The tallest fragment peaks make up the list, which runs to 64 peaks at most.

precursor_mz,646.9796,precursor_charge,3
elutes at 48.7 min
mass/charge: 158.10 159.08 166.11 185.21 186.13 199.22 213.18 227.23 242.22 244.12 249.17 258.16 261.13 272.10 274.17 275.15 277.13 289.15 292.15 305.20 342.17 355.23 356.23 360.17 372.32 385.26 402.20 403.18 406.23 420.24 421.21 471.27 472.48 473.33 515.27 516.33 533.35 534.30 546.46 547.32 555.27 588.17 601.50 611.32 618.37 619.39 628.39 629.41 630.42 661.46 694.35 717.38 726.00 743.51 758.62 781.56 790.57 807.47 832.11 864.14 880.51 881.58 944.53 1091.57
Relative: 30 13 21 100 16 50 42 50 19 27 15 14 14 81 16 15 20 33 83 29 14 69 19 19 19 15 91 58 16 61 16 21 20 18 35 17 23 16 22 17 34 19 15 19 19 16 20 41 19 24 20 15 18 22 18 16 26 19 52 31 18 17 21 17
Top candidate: IVM[Oxidation]EETEFHLM[Oxidation]LESAK (firm, 99%)
Error: +2.8 ppm; Bonds covered: 10 of 15; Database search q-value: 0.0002; Species: Trypanosoma brucei; Measured neutral mass: 1937.917 Da; Stretches of unproven order: I1-V2, T6-E7, L12-E13, S14-K16
Peak identities: 185.21 [a2], 213.18 [b2], 274.17 [y5++], 305.20 [y3], 342.17 [b3-H2O], 360.17 [b3], 471.27 [b4-H2O], 546.46 [y9++], 618.37 [b5], 661.46 [y11++], 694.35 [y6], 726.00 [y12++], 790.57 [y13++], 807.47 [y7], 864.14 [y14++], 944.53 [y8], 1091.57 [y9]

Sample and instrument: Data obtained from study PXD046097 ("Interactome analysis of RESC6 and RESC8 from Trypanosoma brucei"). Species: Trypanosoma brucei. Sample conditions: strain: procyclic form 29-13; material: mitochondrial extract; extract: streptavidin pulldown of biotinylated proteins; genotype: RESC6-TurboID, RESC14 RNAi. Peptides were produced with trypsin as the protease. Spectra from Orbitrap Fusion Lumos, fragmentation method HCD. Fragment masses are of low resolution, good to about 0.5 m/z.